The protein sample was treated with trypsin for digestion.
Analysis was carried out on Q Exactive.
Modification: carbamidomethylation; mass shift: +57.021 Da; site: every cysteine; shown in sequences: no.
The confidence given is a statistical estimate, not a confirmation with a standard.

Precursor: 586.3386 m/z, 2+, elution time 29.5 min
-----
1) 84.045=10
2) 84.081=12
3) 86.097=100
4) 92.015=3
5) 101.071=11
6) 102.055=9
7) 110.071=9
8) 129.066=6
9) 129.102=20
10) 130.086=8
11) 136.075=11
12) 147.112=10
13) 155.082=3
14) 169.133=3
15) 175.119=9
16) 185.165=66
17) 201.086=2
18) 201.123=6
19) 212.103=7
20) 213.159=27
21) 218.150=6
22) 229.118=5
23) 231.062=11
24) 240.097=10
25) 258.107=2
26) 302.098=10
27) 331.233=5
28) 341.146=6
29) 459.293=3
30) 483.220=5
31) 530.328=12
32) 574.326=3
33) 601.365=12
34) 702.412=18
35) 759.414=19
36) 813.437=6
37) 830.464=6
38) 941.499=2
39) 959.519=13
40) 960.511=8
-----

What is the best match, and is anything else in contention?
IVEQTAAQLAK
P(correct): 99%

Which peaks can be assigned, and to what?
84.045 immonium E-H2O; 84.081 immonium K-NH3; 86.097 immonium L/I; 101.071 immonium Q; 102.055 immonium E; 129.102 y1-H2O; 130.086 y1-NH3; 147.112 y1; 185.165 a2; 201.123 y2-NH3; 213.159 b2; 218.150 y2; 229.118 int(VE); 240.097 int(EQ-H2O); 258.107 int(EQ); 331.233 y3; 459.293 y4; 530.328 y5; 601.365 y6; 702.412 y7; 813.437 y8-NH3; 830.464 y8; 941.499 y9-H2O; 959.519 y9

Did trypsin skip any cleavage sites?
No, none.